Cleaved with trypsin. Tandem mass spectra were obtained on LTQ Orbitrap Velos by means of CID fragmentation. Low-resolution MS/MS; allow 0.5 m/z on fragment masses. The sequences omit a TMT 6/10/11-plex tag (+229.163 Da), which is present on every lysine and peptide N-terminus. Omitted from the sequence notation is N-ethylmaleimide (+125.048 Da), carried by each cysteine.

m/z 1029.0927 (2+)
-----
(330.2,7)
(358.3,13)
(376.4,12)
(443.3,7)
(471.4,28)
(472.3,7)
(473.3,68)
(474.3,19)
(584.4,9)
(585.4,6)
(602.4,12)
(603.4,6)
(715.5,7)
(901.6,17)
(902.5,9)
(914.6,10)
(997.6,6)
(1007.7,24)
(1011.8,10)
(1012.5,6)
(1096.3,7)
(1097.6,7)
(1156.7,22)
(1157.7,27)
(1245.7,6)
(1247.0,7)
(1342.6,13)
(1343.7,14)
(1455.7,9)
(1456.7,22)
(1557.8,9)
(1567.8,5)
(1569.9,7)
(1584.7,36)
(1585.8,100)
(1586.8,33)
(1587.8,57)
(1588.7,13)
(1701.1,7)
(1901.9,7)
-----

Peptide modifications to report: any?
The answer is no.

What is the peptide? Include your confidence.
GALPSGTTIEWLEPK, near certain, 99%

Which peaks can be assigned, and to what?
* 376.4 = y1+
* 473.3 = y2+
* 602.4 = y3+
* 715.5 = y4+
* 901.6 = y5+
* 358.3 = b2+
* 471.4 = b3+
* 914.6 = b8+
* 1156.7 = b10+
* 1342.6 = b11+
* 1455.7 = b12+
* 1584.7 = b13+
* 584.4 = y3-H2O+
* 1569.9 = y12-NH3+
* 1567.8 = b13-NH3+
* 330.2 = a2+
* 443.3 = a3+
* 472.3 = b3+ 13C
* 474.3 = y2+ 13C
* 603.4 = y3+ 13C
* 902.5 = y5+ 13C